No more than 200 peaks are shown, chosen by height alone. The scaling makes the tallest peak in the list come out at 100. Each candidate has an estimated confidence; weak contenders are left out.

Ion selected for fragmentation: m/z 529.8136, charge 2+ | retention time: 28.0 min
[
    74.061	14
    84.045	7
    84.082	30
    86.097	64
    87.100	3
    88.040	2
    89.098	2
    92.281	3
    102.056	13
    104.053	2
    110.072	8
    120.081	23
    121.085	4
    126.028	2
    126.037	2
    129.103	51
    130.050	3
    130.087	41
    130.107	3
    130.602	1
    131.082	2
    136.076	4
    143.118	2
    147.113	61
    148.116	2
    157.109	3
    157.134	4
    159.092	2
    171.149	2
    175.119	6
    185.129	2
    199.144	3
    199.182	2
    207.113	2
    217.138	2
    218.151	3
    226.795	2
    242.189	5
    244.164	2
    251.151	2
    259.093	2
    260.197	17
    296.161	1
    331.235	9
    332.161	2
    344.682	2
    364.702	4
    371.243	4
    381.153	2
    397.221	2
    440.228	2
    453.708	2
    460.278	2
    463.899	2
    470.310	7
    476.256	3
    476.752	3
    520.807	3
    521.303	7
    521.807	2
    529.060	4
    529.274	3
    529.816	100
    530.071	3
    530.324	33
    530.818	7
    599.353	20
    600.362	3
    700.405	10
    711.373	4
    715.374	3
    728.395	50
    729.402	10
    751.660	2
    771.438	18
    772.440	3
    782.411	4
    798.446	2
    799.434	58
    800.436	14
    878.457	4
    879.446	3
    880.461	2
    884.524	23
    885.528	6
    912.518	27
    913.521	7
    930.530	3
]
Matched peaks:
147.113: y1
260.197: y2
331.235: y3
460.278: y4
371.243: b3
470.310: b4
599.353: b5
728.395: b6
364.702: b6++
799.434: b7
912.518: b8
129.103: y1-H2O
130.087: y1-NH3
242.189: y2-H2O
711.373: b6-NH3
782.411: b7-NH3
700.405: a6
771.438: a7
884.524: a8
520.807: precursor-H2O++
521.303: precursor-NH3++
529.816: precursor++
157.134: internal AL-CO
185.129: internal AL
259.093: internal EE
74.061: Imm-T
84.045: Imm-E-H2O
84.082: Imm-K-NH3
86.097: Imm-L/I
102.056: Imm-E
87.100: Imm-L/I isotope
130.107: y1-H2O isotope
148.116: y1 isotope
521.807: precursor-NH3++ isotope
600.362: b5 isotope
729.402: b6 isotope
772.440: a7 isotope
800.436: b7 isotope
885.528: a8 isotope
913.521: b8 isotope
First choice: RITVEEALK
Posterior probability: 99%
Mods: none
Formula: C46H83N13O15
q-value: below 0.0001

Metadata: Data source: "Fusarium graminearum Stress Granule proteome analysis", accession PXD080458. The origin of the sample is Fusarium graminearum. Conditions of this sample: extract: stress granule-enriched fraction. The digesting enzyme was trypsin. Mass spectrometer: Q Exactive.